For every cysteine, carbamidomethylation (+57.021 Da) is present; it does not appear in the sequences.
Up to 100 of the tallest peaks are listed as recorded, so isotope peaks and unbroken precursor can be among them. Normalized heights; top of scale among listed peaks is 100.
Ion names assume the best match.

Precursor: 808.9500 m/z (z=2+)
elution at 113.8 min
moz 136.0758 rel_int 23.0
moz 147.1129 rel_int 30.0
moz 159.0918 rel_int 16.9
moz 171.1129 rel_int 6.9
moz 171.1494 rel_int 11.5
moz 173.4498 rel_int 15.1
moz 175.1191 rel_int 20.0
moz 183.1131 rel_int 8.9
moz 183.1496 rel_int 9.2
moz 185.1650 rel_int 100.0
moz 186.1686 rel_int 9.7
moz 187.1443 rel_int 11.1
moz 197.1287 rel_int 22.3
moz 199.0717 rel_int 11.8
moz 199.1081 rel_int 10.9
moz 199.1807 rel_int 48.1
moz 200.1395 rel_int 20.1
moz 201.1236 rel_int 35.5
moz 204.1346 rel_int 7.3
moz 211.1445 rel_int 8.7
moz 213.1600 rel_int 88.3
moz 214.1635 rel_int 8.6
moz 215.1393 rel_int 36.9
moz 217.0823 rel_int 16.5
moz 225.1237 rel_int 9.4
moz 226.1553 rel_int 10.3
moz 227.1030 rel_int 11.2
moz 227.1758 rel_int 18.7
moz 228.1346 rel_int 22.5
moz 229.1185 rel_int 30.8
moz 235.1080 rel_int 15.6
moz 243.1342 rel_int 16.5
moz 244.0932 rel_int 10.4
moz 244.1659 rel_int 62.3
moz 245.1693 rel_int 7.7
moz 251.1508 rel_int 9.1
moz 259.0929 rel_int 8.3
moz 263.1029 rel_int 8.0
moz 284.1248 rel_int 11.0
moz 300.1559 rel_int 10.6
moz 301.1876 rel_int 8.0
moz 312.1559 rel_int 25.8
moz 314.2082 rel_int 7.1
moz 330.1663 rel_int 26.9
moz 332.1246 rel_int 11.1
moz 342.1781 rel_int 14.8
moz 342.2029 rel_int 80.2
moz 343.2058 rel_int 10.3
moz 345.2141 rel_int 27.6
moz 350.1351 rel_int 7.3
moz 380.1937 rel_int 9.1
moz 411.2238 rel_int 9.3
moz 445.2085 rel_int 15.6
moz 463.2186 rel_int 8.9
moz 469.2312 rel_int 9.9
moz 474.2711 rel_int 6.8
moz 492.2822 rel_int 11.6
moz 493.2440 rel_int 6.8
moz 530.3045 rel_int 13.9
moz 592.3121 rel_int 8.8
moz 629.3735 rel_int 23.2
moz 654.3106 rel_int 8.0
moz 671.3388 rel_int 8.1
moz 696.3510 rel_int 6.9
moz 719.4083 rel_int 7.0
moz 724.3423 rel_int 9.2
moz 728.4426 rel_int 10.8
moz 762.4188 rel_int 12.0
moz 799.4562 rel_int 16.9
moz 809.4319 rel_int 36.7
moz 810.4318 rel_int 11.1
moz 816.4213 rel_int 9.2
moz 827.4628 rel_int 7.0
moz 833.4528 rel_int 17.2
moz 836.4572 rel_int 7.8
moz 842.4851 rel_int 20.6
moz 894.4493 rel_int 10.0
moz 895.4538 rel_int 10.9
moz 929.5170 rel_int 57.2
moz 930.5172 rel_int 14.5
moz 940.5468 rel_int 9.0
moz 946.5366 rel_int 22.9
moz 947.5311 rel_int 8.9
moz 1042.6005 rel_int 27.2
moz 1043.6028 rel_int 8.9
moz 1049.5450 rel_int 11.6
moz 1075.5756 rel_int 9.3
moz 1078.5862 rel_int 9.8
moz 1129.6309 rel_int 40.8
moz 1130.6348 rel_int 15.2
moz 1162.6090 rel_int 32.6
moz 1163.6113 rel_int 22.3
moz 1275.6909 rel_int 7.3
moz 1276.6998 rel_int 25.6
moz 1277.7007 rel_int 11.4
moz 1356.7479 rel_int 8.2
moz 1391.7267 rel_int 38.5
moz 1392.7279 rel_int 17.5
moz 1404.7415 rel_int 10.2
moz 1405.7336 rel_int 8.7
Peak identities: y_1 147.1129; y_2 244.1659; y_3 345.2141; y_4 492.2822; y_6 719.4083; y_7 833.4528; y_8 946.5366; y_9 1075.5756; y_10 1162.6090; y_11 1275.6909; y_12 1404.7415; b_2 213.1600; b_3 342.2029; y_2-H2O 226.1553; y_4-H2O 474.2711; y_7-NH3 816.4213; y_8-NH3 929.5170; a_2 185.1650; a_3 314.2082; EIS-H2O internal 312.1559; EIS internal 330.1663; LNN internal 342.1781; a_2 isotope 186.1686; b_2 isotope 214.1635; y_2 isotope 245.1693; b_3 isotope 343.2058; y_8-NH3 isotope 930.5172; y_10 isotope 1163.6113; y_12 isotope 1405.7336
Interpretation: IVEISELNNLFTPK
Probability: 99%
Modifications: none
Elemental formula: C74H121N17O23
Precursor mass error: +2.1 ppm
Intensity explained: 41%
Bonds covered: 11 of 13
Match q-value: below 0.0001
Protein: Divergent AAA domain protein (HMPREF0397_1931, D5RFE6)
Protein positions: 379-392
Neutral mass: 1615.885 Da
Stretches of unproven order: I1-V2, N9-L10
Likely co-fragmented peptide: IIDFSLSNVVNAGIR [z=2] - y_1 175.1191; b_2 227.1758; y_5 530.3045; y_6 629.3735; y_7 728.4426; y_8 842.4851; y_10 1042.6005; y_11 1129.6309; y_12 1276.6998; y_13 1391.7267

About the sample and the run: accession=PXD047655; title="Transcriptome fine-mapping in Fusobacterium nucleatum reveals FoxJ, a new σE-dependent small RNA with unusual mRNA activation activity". The biological source of the sample is Fusobacterium nucleatum subsp. nucleatum ATCC 23726. Sample details: strain: ATCC 23726; material: cells; genome: NZ_CP028109.1. Protease for the digest: trypsin. The measurements used Orbitrap Fusion as the mass spectrometer and HCD for fragmentation.